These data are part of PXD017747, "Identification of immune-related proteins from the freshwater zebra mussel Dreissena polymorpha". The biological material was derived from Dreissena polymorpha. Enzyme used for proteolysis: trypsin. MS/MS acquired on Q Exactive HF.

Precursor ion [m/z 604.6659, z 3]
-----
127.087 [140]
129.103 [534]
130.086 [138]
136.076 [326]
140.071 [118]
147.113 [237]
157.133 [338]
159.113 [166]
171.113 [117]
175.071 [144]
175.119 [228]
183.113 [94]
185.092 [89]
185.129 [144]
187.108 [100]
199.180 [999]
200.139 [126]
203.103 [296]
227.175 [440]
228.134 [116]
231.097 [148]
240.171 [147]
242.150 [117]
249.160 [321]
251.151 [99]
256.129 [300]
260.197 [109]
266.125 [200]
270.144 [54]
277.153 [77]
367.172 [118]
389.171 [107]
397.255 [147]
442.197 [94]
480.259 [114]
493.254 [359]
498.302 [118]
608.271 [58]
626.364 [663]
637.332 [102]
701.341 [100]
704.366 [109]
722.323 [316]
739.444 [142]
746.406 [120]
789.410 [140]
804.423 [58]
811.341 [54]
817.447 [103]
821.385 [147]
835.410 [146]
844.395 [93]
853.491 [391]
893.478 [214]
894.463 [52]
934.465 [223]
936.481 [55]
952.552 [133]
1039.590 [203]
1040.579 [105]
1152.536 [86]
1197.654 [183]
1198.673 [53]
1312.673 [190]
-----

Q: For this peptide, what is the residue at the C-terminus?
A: The residue is lysine (K).

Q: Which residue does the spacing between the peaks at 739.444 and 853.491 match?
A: The spacing comes out at 114.047. That corresponds to asparagine (N), residue mass 114.043.

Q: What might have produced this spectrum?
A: ILSSVDGTSVNIGATHIK
Probability correct: 99%
Next best: none in contention

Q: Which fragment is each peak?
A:
m/z 147.113: y1
m/z 260.197: y2
m/z 397.255: y3
m/z 498.302: y4
m/z 626.364: y6
m/z 739.444: y7
m/z 853.491: y8
m/z 952.552: y9
m/z 1039.590: y10
m/z 1197.654: y12
m/z 1312.673: y13
m/z 227.175: b2
m/z 129.103: y1-H2O
m/z 130.086: y1-NH3
m/z 199.180: a2
m/z 242.150: internal IGA
m/z 367.172: internal GATH

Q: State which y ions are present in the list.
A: y1, y2, y3, y4, y6, y7, y8, y9, y10, y12 and y13.

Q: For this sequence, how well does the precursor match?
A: The calculated m/z comes out at 604.6669, for an error of -1.7 ppm.

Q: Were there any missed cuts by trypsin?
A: Count: 0.